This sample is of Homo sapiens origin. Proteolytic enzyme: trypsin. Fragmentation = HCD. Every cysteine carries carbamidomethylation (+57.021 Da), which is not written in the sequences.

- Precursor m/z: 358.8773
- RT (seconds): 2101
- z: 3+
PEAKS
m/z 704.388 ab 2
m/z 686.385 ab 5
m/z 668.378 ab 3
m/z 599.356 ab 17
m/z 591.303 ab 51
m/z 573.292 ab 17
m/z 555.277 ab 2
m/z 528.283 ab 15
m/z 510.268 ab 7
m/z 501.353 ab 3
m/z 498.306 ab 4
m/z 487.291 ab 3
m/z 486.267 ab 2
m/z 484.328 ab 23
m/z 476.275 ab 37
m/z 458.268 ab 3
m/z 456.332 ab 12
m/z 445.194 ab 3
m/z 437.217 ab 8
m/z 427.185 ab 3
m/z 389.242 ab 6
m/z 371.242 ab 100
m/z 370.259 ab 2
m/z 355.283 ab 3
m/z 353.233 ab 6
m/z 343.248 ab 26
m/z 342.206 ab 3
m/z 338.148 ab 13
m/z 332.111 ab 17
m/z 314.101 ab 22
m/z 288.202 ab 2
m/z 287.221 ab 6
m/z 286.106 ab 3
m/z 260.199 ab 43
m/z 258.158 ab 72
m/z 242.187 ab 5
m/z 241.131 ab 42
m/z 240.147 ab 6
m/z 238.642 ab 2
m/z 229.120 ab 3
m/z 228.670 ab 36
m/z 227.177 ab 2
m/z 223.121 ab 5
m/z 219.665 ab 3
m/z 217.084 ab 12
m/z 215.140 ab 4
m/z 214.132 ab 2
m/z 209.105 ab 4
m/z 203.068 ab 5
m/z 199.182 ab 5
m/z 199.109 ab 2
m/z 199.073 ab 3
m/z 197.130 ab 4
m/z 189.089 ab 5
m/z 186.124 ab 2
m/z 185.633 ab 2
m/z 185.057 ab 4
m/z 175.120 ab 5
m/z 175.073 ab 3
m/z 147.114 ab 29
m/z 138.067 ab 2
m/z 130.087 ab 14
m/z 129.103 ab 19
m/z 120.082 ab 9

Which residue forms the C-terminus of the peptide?
Lysine, K.

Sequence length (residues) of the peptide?
Number of residues: 9.

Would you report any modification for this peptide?
None.

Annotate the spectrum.
147.114  y1
260.199  y2
389.242  y3
476.275  y4
238.642  y4 2+
591.303  y5
704.388  y6
487.291  y8 2+
258.158  b2
371.242  b3
186.124  b3 2+
484.328  b4
599.356  b5
686.385  b6
129.103  y1-H2O
130.087  y1-NH3
242.187  y2-H2O
458.268  y4-H2O
573.292  y5-H2O
240.147  b2-H2O
241.131  b2-NH3
353.233  b3-H2O
668.378  b6-H2O
343.248  a3
456.332  a4
175.073  int(DS-CO)
185.057  int(DS-H2O)
189.089  int(SE-CO)
199.073  int(SE-H2O)
199.182  int(LL-CO)
203.068  int(DS)
217.084  int(SE)
227.177  int(LL)
229.120  int(LD)
314.101  int(DSE-H2O)
332.111  int(DSE)
342.206  int(LLD)
445.194  int(LDSE)
498.306  int(RLLD)

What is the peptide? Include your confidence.
TRLLDSEIK (prob. 0.99)